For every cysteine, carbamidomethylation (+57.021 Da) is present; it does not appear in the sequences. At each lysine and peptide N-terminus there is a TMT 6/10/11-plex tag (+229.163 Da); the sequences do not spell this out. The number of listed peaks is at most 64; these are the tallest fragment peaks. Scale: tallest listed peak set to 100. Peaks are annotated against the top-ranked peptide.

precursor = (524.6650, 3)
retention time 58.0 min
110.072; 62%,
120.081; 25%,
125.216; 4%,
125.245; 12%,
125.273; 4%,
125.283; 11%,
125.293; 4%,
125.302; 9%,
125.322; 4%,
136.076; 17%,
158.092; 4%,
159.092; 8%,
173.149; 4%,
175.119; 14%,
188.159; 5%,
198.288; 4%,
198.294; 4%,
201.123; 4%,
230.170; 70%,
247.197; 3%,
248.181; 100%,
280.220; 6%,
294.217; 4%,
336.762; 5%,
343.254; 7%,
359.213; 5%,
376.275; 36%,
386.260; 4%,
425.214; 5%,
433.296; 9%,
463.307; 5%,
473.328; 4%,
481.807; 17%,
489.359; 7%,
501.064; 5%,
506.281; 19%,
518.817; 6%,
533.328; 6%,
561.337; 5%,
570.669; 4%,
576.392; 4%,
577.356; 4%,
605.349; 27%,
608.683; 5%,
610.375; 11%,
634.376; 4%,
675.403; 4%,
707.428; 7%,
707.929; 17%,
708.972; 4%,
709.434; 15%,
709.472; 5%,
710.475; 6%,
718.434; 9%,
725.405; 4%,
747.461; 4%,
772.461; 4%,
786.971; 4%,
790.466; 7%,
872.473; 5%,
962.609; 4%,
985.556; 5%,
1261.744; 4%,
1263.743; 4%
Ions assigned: 376.275 -> y(1) +K | 463.307 -> y(2) +S | 610.375 -> y(3) +F | 725.405 -> y(4) +D | 872.473 -> y(5) +F | 985.556 -> y(6) +I | 294.217 -> b(1)++ +K | 962.609 -> b(4) +IFD | 481.807 -> b(4)++ | 120.081 -> immonium F | 230.170 -> tag ion
Potential peptides:
1. KIFDFSK (99%)
Modified residues: only the fixed ones | Bonds covered: 6 of 6 | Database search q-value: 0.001 | Observed mass: 1570.973 Da | Stretches of unproven order: none

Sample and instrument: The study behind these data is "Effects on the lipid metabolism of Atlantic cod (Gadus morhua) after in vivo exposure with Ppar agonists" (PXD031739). Sample: Gadus morhua. The sample: material: liver. The protein sample was treated with trypsin for digestion. Fragmentation was carried out by HCD, with Q Exactive as the instrument.